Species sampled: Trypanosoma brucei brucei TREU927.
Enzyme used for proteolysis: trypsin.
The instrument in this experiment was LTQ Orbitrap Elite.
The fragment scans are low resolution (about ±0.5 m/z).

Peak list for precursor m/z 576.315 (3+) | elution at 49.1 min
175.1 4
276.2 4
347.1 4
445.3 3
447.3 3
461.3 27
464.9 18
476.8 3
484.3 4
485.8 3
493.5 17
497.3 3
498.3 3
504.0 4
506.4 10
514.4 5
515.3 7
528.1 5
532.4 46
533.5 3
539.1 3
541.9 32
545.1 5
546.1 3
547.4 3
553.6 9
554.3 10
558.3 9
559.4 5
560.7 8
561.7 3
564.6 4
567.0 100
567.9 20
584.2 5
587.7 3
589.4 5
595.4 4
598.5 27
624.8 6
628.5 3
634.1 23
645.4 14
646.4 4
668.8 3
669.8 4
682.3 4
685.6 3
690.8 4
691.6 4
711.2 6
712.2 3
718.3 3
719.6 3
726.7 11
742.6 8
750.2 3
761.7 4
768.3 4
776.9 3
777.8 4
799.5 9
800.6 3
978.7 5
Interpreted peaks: y1 (175.1); y2 (276.2); y3 (347.1); y4 (461.3); y5 (532.4); y6 (645.4); y9^2 (464.9); y10^2 (493.5); b4 (498.3); b7 (799.5); b9^2 (506.4); b10^2 (541.9); b11^2 (598.5); b12^2 (634.1); b14^2 (726.7); b15^2 (776.9); y5-NH3 (515.3); y5 13C (533.5); y6 13C (646.4); b7 13C (800.6)
Peptide matches: {"LRLDLMGPDALANATR": "99%"}
Molecular formula: C73H127N23O23S
Monoisotopic mass: 1725.9196 Da
Backbone bonds with an ion: 10 of 15
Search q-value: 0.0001
Protein's organism: Trypanosoma brucei